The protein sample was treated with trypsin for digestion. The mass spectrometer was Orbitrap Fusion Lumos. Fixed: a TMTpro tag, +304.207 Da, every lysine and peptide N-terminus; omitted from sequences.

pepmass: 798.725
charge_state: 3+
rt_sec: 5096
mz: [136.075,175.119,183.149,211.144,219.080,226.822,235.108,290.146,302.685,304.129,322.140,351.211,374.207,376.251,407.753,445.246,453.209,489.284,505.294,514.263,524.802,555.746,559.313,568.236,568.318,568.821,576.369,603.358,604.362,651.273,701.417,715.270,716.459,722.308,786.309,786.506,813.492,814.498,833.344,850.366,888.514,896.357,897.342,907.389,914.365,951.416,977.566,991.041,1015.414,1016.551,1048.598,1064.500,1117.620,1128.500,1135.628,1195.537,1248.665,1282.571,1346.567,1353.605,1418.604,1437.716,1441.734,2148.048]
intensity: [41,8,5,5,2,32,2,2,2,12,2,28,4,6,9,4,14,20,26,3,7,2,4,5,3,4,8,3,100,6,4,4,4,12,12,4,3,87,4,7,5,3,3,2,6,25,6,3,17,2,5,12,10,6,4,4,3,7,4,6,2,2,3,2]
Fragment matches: y1+ +R (175.119) | y2+ +D (290.146) | y3+ +Y (453.209) | y4+ +D (568.236) | y5+ +M(+15.99) (715.270) | y6+ +A (786.309) | y7+ +Q (914.365) | y8+ +T (1015.414) | y9+ +L (1128.500) | y11+ +SM (1346.567) | b1+ +A (376.251) | b2+ +E (505.294) | b3+ +V (604.362) | b4+ +P (701.417) | b5+ +L (814.498) | b6+ +Y (977.566) | b7+ +A (1048.598) | b8+ +S (1135.628) | y5-CH4SO+ (651.273) | y6-CH4SO+ (722.308) | y7-CH4SO+ (850.366) | y7-H2O+ (896.357) | y7-NH3+ (897.342) | y8-CH4SO+ (951.416) | y9-CH4SO+ (1064.500) | y9-H2O++ (555.746) | y10-CH4SO+ (1195.537) | y11-CH4SO+ (1282.571) | y12-CH4SO+ (1353.605) | b8-H2O+ (1117.620) | b9-H2O+ (1248.665) | a3+ (576.369) | a5+ (786.506) | PL-CO internal (183.149) | PL internal (211.144) | SM internal (219.080) | YA internal (235.108) | YAS-H2O internal (304.129) | YAS internal (322.140) | PLY internal (374.207) | PLYA internal (445.246) | immonium Y (136.075)
Best match: AEVPLYASMLTQAM(+15.99)DYDR (prob. 0.99)
Elemental formula: C98[13C]7H165N23[15N]2O34S2
Theoretical neutral mass: 2393.1568 Da
Explained intensity: 77%
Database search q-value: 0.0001
Residues whose order the peaks leave open: none